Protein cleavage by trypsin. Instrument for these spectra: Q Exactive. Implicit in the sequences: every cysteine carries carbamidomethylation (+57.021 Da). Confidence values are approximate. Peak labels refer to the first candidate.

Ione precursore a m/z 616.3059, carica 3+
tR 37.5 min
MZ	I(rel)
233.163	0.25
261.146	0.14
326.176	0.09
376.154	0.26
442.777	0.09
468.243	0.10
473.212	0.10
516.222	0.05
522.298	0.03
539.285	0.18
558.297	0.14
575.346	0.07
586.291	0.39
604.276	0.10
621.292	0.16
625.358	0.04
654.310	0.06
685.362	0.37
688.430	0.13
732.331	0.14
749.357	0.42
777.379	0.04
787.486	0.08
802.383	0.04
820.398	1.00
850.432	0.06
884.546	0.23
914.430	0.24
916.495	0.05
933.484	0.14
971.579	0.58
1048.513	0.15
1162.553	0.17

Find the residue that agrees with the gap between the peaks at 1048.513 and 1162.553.
Observed difference: 114.040. Matching residue: asparagine (N). Residue mass: 114.043.

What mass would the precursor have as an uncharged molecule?
By the relation M = (m/z − 1.00728) × 3, M is 1845.896 Da.

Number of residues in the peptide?
16 residues long.

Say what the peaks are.
y4 (468.243), y5 +H[Oxidation] (621.292), y6 +Q (749.357), y7 +A (820.398), y8 +L (933.484), y9 +D (1048.513), y10 +N (1162.553), y15^2 (850.432), b3 +M[Oxidation]ID (376.154), b4 +P (473.212), b5 +L (586.291), b6 +V (685.362), b8 +ND (914.430), y5-17 (604.276), y6-17 (732.331), y7-18 (802.383), a5 (558.297), internal AQH[Oxidation]Y (516.222), internal PLVND (539.285)

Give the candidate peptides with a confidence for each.
M[Oxidation]IDPLVNDLAQH[Oxidation]YTGK
Confidence: 0.90

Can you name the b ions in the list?
b3, b4, b5, b6 and b8.

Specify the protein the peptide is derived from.
Thioredoxin M2, chloroplastic (TRXM2, Q9SEU8), residues 115 to 130; number of other genes with the same peptide: 4.

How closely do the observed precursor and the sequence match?
A theoretical m/z of 616.3050 puts the error at +1.5 ppm.

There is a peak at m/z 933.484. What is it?
m/z 933.484 is due to y8, that is, the last 8 residues (LAQHYTGK), charge 1+.